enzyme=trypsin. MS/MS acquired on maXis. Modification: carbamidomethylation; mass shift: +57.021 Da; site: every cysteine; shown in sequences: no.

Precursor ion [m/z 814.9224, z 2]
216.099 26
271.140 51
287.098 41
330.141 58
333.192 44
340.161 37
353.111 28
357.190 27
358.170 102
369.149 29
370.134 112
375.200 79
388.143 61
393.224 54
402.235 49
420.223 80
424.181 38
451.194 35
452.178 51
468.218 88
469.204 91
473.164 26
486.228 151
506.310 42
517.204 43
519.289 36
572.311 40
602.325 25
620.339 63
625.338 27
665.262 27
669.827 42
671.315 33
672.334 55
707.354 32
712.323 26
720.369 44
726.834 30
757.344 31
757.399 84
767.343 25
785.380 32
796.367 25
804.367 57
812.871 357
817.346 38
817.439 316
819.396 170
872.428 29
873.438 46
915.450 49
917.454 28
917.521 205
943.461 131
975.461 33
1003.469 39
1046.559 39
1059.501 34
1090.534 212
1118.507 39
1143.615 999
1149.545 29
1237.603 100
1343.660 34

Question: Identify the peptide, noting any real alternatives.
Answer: VGNSQPEPNSLIAFR (firm)

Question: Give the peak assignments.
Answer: b3 at 271.14, int NSQ at 330.14, b4-H2O at 340.16, b4 at 358.17, y3 at 393.22, b5-H2O at 468.22, b5-NH3 at 469.20, b5 at 486.23, y4 at 506.31, y10²⁺ at 572.31, b7 at 712.32, y8 at 917.52, y9 at 1046.56, y10 at 1143.62

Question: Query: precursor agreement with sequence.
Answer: The theoretical m/z is 814.9232, which gives an error of -1.0 ppm.

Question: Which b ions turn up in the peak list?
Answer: b3, b4, b5 and b7.

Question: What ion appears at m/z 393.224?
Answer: The peak at m/z 393.224 comes from y3, that is, the last 3 residues (AFR), charge 1+.

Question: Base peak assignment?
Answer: Assignment for m/z 1143.615: y10, i.e. the last 10 residues (PEPNSLIAFR), charge 1+.